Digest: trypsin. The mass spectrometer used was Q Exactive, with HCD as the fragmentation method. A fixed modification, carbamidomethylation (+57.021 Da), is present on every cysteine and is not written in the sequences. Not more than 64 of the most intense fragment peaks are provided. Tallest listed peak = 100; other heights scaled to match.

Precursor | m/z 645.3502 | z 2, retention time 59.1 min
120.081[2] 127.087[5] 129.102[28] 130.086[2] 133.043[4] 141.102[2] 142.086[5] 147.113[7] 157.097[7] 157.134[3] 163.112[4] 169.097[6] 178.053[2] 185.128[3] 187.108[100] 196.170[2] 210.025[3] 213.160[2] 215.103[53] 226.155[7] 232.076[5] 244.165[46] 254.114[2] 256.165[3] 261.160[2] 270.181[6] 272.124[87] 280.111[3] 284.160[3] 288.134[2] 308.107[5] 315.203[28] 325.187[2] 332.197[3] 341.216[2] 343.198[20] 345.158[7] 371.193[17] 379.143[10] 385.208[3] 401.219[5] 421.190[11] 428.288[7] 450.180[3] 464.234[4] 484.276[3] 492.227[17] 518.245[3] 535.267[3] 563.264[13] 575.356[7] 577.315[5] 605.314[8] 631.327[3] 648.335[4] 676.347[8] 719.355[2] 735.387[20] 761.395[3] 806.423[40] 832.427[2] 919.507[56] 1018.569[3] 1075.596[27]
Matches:
  DVGVLACFLAPK | 99%
Modifications: only the fixed ones; Elemental formula: C59H96N14O16S; Precursor mass error: +0.7 ppm; Share of listed intensity explained: 87%; Bonds covered: 10 of 11; Precursor neutral mass: 1288.686 Da; Stretches of unproven order: D1-V2
Peak labels:
147.113,y1
244.165,y2
315.203,y3
428.288,y4
575.356,y5
735.387,y6
806.423,y7
919.507,y8
1018.569,y9
1075.596,y10
215.103,b2
272.124,b3
371.193,b4
484.276,b5
129.102,y1-H2O
130.086,y1-NH3
226.155,y2-H2O
254.114,b3-H2O
187.108,a2
343.198,a4
141.102,int. AP-CO
157.097,int. VG
157.134,int. LA-CO
169.097,int. AP
185.128,int. LA
213.160,int. VL
232.076,int. AC
256.165,int. VGV
261.160,int. FL
270.181,int. GVL
280.111,int. CF-CO
308.107,int. CF
332.197,int. FLA
341.216,int. GVLA
345.158,int. LAC
379.143,int. ACF
421.190,int. CFL
492.227,int. LACF
120.081,F immonium
133.043,C(cam) immonium